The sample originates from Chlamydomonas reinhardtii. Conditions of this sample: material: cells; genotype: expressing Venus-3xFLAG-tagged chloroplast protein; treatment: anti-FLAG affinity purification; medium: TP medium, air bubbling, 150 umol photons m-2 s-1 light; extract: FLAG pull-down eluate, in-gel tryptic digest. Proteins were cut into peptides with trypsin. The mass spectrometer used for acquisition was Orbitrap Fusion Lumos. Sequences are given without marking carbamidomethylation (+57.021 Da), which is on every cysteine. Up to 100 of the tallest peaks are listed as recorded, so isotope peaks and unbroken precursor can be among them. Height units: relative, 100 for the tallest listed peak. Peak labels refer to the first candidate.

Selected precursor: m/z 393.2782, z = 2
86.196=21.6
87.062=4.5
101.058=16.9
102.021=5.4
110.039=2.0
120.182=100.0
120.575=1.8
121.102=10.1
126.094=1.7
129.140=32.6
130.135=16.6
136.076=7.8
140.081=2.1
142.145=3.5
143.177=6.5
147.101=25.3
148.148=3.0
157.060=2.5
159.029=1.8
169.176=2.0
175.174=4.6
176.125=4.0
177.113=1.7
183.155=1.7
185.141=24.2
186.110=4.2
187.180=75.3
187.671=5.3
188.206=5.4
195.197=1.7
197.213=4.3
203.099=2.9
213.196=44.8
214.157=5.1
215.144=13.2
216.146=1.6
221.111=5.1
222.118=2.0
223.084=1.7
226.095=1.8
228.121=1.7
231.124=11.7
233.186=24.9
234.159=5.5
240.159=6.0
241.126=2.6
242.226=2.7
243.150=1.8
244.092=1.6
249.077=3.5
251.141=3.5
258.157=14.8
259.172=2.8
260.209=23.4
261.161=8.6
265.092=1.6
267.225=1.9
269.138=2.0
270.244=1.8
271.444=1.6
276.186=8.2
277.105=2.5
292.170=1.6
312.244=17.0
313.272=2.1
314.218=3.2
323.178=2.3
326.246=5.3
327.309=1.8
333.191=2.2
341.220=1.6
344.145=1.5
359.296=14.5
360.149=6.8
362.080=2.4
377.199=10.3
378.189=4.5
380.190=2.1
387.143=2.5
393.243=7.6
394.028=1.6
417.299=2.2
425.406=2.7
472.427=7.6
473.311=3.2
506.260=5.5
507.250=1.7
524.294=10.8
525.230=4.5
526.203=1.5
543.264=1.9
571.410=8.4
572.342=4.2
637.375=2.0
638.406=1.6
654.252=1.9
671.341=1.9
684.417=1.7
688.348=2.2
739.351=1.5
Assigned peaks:
mz,ion
571.410,y5
215.144,b2
314.218,b3
216.146,b2 M+1
Shortlist:
1) TLVIVLK, highly likely, 90%
Modifications: none | Monoisotopic mass: 784.5422 Da | Matched intensity: 3% | Bonds covered: 2 of 6 | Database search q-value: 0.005